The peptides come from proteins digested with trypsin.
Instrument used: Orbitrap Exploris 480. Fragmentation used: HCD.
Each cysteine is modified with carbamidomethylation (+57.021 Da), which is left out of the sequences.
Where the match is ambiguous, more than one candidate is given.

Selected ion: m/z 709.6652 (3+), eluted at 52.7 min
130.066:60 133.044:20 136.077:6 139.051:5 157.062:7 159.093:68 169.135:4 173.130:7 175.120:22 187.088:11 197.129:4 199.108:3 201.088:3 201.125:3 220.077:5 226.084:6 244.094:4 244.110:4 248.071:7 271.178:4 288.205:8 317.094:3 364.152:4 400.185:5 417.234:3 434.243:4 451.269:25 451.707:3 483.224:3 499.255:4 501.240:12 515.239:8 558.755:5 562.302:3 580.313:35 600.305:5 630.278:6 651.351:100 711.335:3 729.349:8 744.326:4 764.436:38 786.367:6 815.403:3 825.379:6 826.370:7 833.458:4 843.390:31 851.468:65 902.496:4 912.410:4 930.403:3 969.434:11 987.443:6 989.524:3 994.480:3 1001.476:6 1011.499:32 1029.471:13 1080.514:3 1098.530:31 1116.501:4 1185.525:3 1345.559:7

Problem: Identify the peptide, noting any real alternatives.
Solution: {"VPTSNTEGGWSCSLAEYIR": "near certain, 99%"}

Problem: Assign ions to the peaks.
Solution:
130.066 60 ?
133.044 20 C(cam) immonium
136.077 6 Y immonium
139.051 5 ?
157.062 7 ?
159.093 68 W immonium
169.135 4 a2
173.130 7 SL-CO internal
175.120 22 y1
187.088 11 ?
197.129 4 b2
199.108 3 PT internal
201.088 3 AE internal
201.125 3 SL internal
220.077 5 SC-CO internal
226.084 6 EGG-H2O internal
244.094 4 EGG internal
244.110 4 GW internal
248.071 7 SC internal
271.178 4 y2-NH3
288.205 8 y2
317.094 3 ?
364.152 4 AEY internal
400.185 5 PTSN internal
417.234 3 y7-H2O(2+)
434.243 4 y3-NH3
451.269 25 y3
451.707 3 ?
483.224 3 ?
499.255 4 b5
501.240 12 ?
515.239 8 ?
558.755 5 ?
562.302 3 y4-H2O
580.313 35 y4
600.305 5 b6
630.278 6 PTSNTE internal
651.351 100 y5
711.335 3 b7-H2O
729.349 8 b7
744.326 4 ?
764.436 38 y6
786.367 6 b8
815.403 3 ?
825.379 6 b9-H2O
826.370 7 b9-NH3
833.458 4 y7-H2O
843.390 31 b9
851.468 65 y7
902.496 4 ?
912.410 4 ?
930.403 3 ?
969.434 11 ?
987.443 6 ?
989.524 3 ?
994.480 3 y8-NH3
1001.476 6 a10
1011.499 32 y8
1029.471 13 b10
1080.514 3 y9-H2O
1098.530 31 y9
1116.501 4 b11
1185.525 3 ?
1345.559 7 b13-H2O

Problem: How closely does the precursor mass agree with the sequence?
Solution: Computed m/z 709.6652, giving 0.0 ppm error.

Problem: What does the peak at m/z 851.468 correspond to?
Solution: The ion observed at m/z 851.468 is y7. It represents the last 7 residues (SLAEYIR), charge 1+.

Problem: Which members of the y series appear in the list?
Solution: y1, y2, y3, y4, y5, y6, y7, y8 and y9.

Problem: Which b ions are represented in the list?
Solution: b2, b5, b6, b7, b8, b9, b10 and b11.